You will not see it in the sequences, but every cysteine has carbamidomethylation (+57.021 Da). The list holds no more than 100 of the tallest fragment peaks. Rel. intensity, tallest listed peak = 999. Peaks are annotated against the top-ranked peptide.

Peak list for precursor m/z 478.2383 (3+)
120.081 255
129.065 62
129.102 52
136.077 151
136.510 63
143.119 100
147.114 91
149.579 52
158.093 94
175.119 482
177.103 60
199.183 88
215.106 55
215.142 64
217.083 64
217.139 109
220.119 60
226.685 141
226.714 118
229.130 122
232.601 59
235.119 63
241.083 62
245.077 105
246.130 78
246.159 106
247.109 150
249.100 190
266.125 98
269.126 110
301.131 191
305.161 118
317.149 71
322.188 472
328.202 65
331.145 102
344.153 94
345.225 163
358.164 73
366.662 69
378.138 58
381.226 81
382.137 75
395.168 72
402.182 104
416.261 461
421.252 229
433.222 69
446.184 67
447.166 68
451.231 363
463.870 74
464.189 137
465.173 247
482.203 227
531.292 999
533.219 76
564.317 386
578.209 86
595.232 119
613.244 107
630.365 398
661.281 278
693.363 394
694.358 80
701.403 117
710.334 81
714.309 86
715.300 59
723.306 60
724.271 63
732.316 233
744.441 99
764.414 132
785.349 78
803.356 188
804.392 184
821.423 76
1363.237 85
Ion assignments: y1 (175.119); y2 (246.159); y3 (345.225); y4 (416.261); y5 (531.292); y6 (630.365); y7 (701.403); b2 (301.131); b3 (402.182); b4 (533.219); b5 (661.281); b5^2 (331.145); b6 (732.316); b6^2 (366.662); b7 (803.356); y1-17 (158.093); y2-17 (229.130); y3-17 (328.202); b6-18 (714.309); b6-17 (715.300); b7-18 (785.349); int. VD (215.106); imm(Y) (136.077)
Interpretation: YHTMQAAVDAVAR
ID confidence: confident, 99%
Matched intensity: 41% | Backbone bonds with an ion: 11 of 12 | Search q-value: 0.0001 | Protein match: Nucleolar complex protein 4 homolog (NOC4L, Q9BVI4) | Precursor neutral mass: 1431.693 Da | Order not fixed by the main ion series: Y1-H2
Likely interfering peptide: QHESMQELEFR, charge 3, m/z 478.55; its peaks: b2 (266.125); y2 (322.188); b3 (395.168); y3 (451.231); b4 (482.203); y4 (564.317); b5 (613.244); y5 (693.363); y6 (821.423)

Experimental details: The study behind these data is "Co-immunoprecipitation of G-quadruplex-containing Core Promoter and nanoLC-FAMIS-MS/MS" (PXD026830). Sample: Homo sapiens. Sample conditions: strain: HEK293T; material: nuclear extract; extract: pull-down with biotinylated G4-containing core promoter DNA; treatment: vehicle (DMSO). The peptides result from digestion with trypsin. Instrument: Orbitrap Exploris 480 (fragmentation by HCD).